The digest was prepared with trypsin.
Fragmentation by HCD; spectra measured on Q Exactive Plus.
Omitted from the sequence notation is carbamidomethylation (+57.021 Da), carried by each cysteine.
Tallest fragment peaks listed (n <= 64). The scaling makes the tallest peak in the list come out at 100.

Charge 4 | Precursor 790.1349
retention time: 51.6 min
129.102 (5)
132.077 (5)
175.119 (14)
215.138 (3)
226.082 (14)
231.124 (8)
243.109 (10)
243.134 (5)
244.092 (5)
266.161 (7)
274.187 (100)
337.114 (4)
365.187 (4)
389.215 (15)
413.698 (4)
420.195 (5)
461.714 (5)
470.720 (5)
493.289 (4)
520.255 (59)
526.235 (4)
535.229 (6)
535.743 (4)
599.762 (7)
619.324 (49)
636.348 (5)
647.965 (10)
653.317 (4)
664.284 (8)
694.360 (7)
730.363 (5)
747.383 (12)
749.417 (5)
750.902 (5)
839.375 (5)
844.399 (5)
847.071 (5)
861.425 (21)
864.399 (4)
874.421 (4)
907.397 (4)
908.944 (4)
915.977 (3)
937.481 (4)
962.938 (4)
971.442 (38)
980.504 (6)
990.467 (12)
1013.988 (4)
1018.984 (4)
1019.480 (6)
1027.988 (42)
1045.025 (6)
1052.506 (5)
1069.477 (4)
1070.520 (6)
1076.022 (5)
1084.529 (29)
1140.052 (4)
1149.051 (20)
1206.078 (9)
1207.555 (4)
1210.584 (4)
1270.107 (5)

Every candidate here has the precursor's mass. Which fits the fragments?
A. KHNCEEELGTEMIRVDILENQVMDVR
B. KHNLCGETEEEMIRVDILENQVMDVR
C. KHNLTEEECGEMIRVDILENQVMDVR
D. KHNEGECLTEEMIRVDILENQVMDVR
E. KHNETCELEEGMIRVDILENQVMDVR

Chosen: B (KHNLCGETEEEMIRVDILENQVMDVR). Matching b and y ions: 22 for A, 28 for B, 23 for C, 24 for D and 20 for E.

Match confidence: 99%
Peak assignments: y1+ (175.119); y2+ (274.187); y3+ (389.215); y4+ (520.255); y5+ (619.324); y6+ (747.383); y7+ (861.425); y8+ (990.467); y15++ (915.977); y16++ (980.504); y17++ (1045.025); b2+ (266.161); b4+ (493.289); b5+ (653.317); b7++ (420.195); b8++ (470.720); b9+ (1069.477); b10++ (599.762); b11++ (664.284); b14++ (864.399); b16++ (971.442); b16+++ (647.965); b17++ (1027.988); b18++ (1084.529); b19++ (1149.051); b20++ (1206.078); b21++ (1270.107); b21+++ (847.071); y6-NH3+ (730.363); y6-H2O++ (365.187); y7-NH3+ (844.399); b8-H2O++ (461.714); b9-H2O++ (526.235); b16-NH3++ (962.938); b17-H2O++ (1018.984); b17-NH3++ (1019.480); b18-NH3++ (1076.022); b19-H2O++ (1140.052); int(LE-CO) (215.138); int(EN-H2O) (226.082); int(NQ) (243.109); int(LE) (243.134); int(EN) (244.092)